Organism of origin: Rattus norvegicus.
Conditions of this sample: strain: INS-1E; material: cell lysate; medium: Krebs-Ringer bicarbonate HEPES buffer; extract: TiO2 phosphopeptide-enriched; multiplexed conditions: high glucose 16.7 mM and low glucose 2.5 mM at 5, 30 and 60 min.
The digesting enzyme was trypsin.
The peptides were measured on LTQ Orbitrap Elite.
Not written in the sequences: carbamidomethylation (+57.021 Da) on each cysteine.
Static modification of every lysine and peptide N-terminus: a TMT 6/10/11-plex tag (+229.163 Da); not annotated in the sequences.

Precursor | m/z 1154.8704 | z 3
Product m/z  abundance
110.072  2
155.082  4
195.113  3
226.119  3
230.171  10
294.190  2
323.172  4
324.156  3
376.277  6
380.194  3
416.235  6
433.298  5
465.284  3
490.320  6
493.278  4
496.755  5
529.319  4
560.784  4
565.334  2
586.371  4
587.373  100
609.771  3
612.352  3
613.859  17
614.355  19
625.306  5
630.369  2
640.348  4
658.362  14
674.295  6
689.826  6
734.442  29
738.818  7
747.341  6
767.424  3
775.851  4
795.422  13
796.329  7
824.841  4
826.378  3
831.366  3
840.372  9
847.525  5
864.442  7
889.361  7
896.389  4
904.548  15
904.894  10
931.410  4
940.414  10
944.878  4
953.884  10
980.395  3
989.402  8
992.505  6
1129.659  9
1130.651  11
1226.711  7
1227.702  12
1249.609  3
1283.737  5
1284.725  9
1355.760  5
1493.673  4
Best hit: GELEHS(+79.97)QQEEDGEEAMAGPPQGLFPGGK, 99%
Precursor error: +1.2 ppm
Matched intensity: 87%
Species: Rattus norvegicus
Fragment ions: 110.072 (Imm-H); 155.082 (internal GP); 195.113 (internal PP); 226.119 (internal PQ); 230.171 (whole tag); 294.190 (y_4(2+)); 323.172 (internal PPQ); 376.277 (y_1); 380.194 (internal LEH); 416.235 (b_2); 433.298 (y_2); 490.320 (y_3); 493.278 (internal PPQGL); 496.755 (b_7-98(2+)); 529.319 (b_3); 560.784 (b_8-98(2+)); 565.334 (y_9(2+)); 587.373 (y_4); 609.771 (b_8(2+)); 613.859 (y_10(2+)); 614.355 (y_10(2+) 13C); 625.306 (b_9-98(2+)); 630.369 (a_4); 640.348 (b_4-18); 658.362 (b_4); 674.295 (b_9(2+)); 689.826 (b_10-98(2+)); 734.442 (y_5); 738.818 (b_10(2+)); 747.341 (b_11-98(2+)); 767.424 (a_5); 775.851 (b_12-98(2+)); 795.422 (b_5); 796.329 (b_11(2+)); 824.841 (b_12(2+)); 840.372 (b_13-98(2+)); 847.525 (y_6); 864.442 (b_6-98); 889.361 (b_13(2+)); 904.548 (y_7); 904.894 (b_14-98(2+)); 940.414 (b_15-98(2+)); 944.878 (b_14-18(2+)); 953.884 (b_14(2+)); 980.395 (b_15-18(2+)); 989.402 (b_15(2+)); 992.505 (b_7-98); 1129.659 (y_9); 1226.711 (y_10); 1249.609 (b_9-98); 1283.737 (y_11); 1493.673 (b_11-98)